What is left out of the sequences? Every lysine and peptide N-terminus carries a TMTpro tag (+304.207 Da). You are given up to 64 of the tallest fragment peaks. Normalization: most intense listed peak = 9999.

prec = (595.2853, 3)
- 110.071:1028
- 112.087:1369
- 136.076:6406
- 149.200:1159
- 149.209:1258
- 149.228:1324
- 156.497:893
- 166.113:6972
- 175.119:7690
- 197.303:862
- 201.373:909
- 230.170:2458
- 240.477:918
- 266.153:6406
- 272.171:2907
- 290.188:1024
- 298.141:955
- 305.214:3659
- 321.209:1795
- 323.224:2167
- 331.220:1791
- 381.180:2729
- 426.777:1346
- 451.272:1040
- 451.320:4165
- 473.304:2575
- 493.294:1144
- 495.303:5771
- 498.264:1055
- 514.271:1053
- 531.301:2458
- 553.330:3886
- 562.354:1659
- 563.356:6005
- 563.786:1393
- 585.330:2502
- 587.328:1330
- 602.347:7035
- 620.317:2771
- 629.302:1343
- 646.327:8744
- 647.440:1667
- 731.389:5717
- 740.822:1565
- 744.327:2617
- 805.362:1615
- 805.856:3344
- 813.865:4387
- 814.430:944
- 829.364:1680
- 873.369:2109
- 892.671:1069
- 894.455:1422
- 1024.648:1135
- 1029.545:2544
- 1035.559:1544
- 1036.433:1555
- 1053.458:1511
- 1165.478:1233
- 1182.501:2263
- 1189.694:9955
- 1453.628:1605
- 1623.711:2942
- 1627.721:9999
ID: PAEEYEDDAERR
Reliability: confident, 99%
Modified residues: only the fixed ones
Chemical formula: C68[13C]7H115N19[15N]2O29
Monoisotopic mass: 1782.8345 Da
Species: Mus musculus
What each peak is: 646.327 = y5, 175.119 = y1, 602.347 = b3, 166.113 = y2 2+, 136.076 = immonium Y, 266.153 = y4 2+, 731.389 = b4, 305.214 = whole tag, 381.180 = y6 2+, 744.327 = y6-NH3, 473.304 = b2, 531.301 = y4, 1182.501 = y9, 873.369 = y7-NH3, 331.220 = y2, 805.362 = b11 2+, 1453.628 = b10, 1036.433 = y8-NH3, 1053.458 = y8, 894.455 = b5, 112.087 = immonium R-NH3, 629.302 = y5-NH3, 1165.478 = y9-NH3, 514.271 = y4-NH3

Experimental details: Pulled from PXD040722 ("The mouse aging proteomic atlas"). This sample is of Mus musculus origin. Conditions of this sample: strain: C57BL/6J; genotype: wild type; mixed in run: ages 6, 15, 24 and 30 months. Digestion enzyme: trypsin. Measurements were performed with Orbitrap Fusion Lumos as the instrument.